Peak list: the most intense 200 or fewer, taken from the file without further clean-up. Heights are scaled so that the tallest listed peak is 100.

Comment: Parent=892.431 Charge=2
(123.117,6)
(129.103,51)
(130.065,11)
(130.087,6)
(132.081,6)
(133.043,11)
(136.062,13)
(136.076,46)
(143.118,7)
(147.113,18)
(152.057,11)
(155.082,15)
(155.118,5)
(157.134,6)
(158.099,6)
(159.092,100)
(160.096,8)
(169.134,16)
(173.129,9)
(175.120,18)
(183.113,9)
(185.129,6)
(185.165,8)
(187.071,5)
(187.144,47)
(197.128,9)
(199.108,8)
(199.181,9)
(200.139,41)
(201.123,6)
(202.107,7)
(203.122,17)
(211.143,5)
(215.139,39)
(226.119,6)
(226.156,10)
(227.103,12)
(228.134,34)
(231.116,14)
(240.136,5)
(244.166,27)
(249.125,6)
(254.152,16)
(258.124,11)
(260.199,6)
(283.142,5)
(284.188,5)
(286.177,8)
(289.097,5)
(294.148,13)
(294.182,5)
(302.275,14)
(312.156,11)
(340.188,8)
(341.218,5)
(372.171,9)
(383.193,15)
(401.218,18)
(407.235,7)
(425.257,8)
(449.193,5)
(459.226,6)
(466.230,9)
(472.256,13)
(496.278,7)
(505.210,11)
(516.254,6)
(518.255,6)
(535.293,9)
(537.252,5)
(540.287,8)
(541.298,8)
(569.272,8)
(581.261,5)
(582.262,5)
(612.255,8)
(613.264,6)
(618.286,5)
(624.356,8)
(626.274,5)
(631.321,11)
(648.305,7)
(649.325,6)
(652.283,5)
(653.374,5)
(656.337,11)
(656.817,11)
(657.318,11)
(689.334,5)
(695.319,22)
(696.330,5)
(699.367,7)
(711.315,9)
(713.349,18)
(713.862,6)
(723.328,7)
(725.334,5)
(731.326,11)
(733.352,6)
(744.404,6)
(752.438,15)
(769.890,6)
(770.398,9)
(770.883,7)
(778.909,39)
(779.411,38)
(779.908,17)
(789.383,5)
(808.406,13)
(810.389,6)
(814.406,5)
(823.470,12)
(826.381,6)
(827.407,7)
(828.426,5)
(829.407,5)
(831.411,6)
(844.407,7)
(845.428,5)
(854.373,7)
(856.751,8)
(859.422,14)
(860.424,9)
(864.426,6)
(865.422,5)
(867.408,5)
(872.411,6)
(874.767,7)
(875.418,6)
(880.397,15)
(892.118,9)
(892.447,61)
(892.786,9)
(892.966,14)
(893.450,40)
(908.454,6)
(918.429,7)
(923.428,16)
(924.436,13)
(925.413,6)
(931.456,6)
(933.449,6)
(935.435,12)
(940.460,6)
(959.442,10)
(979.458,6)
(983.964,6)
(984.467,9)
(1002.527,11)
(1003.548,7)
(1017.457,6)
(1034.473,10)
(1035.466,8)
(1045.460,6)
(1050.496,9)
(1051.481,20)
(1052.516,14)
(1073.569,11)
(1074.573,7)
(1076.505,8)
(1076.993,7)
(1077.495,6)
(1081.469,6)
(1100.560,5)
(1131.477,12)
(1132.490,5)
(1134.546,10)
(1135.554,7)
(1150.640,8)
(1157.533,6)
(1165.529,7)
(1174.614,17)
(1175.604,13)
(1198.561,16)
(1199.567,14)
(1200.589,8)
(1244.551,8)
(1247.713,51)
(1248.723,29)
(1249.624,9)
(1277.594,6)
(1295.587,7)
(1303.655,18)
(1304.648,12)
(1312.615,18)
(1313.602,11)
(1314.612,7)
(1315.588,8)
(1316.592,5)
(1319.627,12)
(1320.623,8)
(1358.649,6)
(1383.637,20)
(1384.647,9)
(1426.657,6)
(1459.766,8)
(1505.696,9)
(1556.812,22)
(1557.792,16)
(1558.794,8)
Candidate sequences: {"TLWANFQDIC[Carbamidomethyl]QLM[Oxidation]K": "99%"}
Mods: carbamidomethylation on C10 and oxidation on M13
Chemical formula: C79H122N20O23S2
Backbone bonds with an ion: 12 of 13
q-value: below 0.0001
Protein match: Eukaryotic initiation factor 2 beta subunit (EIF2beta, D7G233)
Residues: 113-126
Residues whose order the peaks leave open: T1-L2
Fragment assignments:
- y1-H2O, 129.103
- y1-NH3, 130.087
- immonium C(cam), 133.043
- y1, 147.113
- immonium W, 159.092
- immonium W M+1, 160.096
- a2, 187.144
- b2-H2O, 197.128
- b2, 215.139
- y2, 294.148
- b3, 401.218
- y3, 407.235
- b4, 472.256
- y4-NH3, 518.255
- y4, 535.293
- b5-NH3, 569.272
- y5-CH4SO, 631.321
- y10++, 656.817
- y10++ M+1, 657.318
- y5, 695.319
- y6-CH4SO, 744.404
- y6, 808.406
- b7-NH3, 844.407
- y7, 923.428
- y7 M+1, 924.436
- b8-NH3, 959.442
- y8-NH3, 1034.473
- y8, 1051.481
- y9, 1198.561
- y9 M+1, 1199.567
- y10-NH3, 1295.587
- y10, 1312.615
- y11, 1383.637
- y11 M+1, 1384.647

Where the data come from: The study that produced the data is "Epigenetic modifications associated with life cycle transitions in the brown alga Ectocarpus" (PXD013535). The sample derives from Ectocarpus siliculosus. Sample conditions: strain: Ec32; material: histones from isolated nuclei; extract: acid-extracted histones, SDS-PAGE gel band, protease digest. Digestion: trypsin. Acquired on Q Exactive HF-X with HCD.